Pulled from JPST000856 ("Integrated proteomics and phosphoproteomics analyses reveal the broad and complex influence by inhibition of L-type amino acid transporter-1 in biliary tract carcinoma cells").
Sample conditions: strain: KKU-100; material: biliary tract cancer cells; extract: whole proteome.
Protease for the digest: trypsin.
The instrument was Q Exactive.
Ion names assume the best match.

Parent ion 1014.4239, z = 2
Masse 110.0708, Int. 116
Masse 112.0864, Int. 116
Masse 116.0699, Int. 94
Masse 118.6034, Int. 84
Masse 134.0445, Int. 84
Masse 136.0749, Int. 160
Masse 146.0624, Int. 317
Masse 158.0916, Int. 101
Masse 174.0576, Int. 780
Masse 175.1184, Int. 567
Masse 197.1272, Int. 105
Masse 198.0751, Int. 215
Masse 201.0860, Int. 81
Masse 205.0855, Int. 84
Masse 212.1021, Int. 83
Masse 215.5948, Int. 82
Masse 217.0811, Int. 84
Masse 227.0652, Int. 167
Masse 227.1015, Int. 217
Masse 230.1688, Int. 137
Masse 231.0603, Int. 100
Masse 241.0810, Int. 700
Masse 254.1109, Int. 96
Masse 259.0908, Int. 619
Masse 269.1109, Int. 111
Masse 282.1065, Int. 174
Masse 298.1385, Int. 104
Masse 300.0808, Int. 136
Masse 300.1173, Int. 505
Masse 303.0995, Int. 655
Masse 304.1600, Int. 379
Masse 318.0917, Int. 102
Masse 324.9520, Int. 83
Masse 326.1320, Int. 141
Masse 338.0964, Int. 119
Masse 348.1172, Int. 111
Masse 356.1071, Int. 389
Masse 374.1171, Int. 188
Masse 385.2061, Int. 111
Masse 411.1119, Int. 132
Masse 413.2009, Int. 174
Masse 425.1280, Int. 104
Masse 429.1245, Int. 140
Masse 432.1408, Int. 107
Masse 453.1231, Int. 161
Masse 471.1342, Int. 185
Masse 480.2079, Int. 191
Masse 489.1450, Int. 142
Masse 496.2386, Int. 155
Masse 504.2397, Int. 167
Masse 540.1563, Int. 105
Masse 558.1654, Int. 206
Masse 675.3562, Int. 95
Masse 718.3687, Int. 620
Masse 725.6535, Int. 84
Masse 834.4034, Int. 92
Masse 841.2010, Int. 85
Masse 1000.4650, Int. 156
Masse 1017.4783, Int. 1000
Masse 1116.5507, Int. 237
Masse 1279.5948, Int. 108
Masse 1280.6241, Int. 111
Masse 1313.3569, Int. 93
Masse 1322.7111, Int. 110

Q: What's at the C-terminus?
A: That is arginine (R).

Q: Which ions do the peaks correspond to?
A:
y1 +R: 175.1184
y2 +E: 304.1600
y4 +AE: 504.2397
y6 +LT: 718.3687
y9 +PSD: 1017.4783
y10 +V: 1116.5507
b1 +[+42.0106]-M: 174.0576
b2 +E: 303.0995
b3 +E: 432.1408
y1-NH3: 158.0916
a1: 146.0624
internal VP: 197.1272
internal AE: 201.0860
internal DD: 231.0603
internal EE-H2O: 241.0810
internal EE: 259.0908
internal PSD-H2O: 282.1065
internal DDS-H2O: 300.0808
internal PSD: 300.1173
internal DDS: 318.0917
internal EED-H2O: 356.1071
internal EED: 374.1171
internal PSDL: 413.2009
internal EEDD: 489.1450
R-NH3 immonium: 112.0864
Y immonium: 136.0749

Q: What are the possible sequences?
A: {"[+42.0106]-MEEDDSYVPSDLTAEER": 0.99}

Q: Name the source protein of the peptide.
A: Cytohesin-1 (CYTH1, Q15438), residues 1 to 17.

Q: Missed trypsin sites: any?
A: None present.